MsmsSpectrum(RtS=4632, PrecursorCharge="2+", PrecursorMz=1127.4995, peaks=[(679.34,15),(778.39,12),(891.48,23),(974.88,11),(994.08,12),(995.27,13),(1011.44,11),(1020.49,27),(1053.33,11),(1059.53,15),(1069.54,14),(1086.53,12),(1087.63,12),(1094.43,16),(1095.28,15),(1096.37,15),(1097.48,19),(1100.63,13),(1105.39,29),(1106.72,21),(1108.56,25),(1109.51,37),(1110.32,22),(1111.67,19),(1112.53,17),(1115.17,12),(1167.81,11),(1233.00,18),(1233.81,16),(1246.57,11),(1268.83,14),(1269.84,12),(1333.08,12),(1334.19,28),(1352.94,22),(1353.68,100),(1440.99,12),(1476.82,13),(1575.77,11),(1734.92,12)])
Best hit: C(+71.04)DMVDDEELLELVEM(+15.99)EVR 0.90
Modifications: propionamide on C1 and oxidation on M15; Calculated monoisotopic mass: 2252.9851 Da; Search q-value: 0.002; Source protein: Elongation factor Tu (tuf1, Q18CE4); Location: 139-156; Organism: Clostridioides difficile; Neutral mass: 2252.984 Da
Assigned peaks: 679.34 [y5] | 778.39 [y6] | 891.48 [y7] | 1020.49 [y8] | 1246.57 [y10] | 1734.92 [y14] | 1476.82 [b12] | 1575.77 [b13]

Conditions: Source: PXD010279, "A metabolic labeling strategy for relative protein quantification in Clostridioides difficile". The specimen is from Clostridioides difficile 630. Experimental condition: strain: 630Δerm; material: cells; extract: cytosolic protein fraction; medium: brain heart infusion (BHI) complex medium; time: late exponential phase; internal standard: 15N-labelled cells grown on 15N-CDCM. The peptides come from proteins digested with trypsin. Instrument and fragmentation method: LTQ Orbitrap Velos, CID. Fragment tolerance: 0.5 m/z.